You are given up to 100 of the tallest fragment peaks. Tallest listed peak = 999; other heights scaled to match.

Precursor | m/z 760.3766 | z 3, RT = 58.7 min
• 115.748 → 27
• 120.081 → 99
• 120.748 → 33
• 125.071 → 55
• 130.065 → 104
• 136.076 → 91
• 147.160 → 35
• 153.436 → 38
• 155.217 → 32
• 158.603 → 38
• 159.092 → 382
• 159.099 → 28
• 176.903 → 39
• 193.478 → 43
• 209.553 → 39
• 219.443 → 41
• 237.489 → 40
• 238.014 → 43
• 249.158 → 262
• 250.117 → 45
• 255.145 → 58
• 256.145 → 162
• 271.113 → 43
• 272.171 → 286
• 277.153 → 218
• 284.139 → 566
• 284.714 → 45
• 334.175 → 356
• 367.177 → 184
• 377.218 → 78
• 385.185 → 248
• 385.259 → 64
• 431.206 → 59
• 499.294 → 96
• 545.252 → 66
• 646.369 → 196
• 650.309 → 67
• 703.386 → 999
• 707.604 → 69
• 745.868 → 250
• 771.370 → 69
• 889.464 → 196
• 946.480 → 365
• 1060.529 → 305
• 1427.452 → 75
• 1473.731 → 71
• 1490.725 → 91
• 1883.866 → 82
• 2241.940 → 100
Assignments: 272.17 -> y2 +PR, 385.26 -> y3 +L, 499.29 -> y4 +N, 646.37 -> y5 +F, 703.39 -> y6 +G, 889.46 -> y7 +W, 946.48 -> y8 +G, 1060.53 -> y9 +N, 1490.73 -> y12 +PWF, 745.87 -> y12^2, 277.15 -> b2 +IY, 334.18 -> b3 +G, 255.15 -> y2-NH3, 249.16 -> a2, 256.15 -> int. PW-CO, 284.14 -> int. PW, 367.18 -> int. PWT-H2O, 385.19 -> int. PWT, 431.21 -> int. PWF, 545.25 -> int. PWFN, 120.08 -> immonium F, 136.08 -> immonium Y, 159.09 -> immonium W
Best hit: IYGAPWTPWFNGWGFNLPR
Assignment confidence: confident, 99%
Elemental formula: C114H147N27O24 | Calculated monoisotopic mass: 2278.1112 Da | Mass error: -1.4 ppm | Share of listed intensity explained: 80% | Protein: Metallophosphoesterase MPPED2 (MPPED2, Q15777) | Residues whose order the peaks leave open: I1-Y2, A4-T7, P8-F10, P18-R19

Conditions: Sample source (organism): Homo sapiens. The peptides result from digestion with trypsin. For these spectra the fragmentation method was HCD.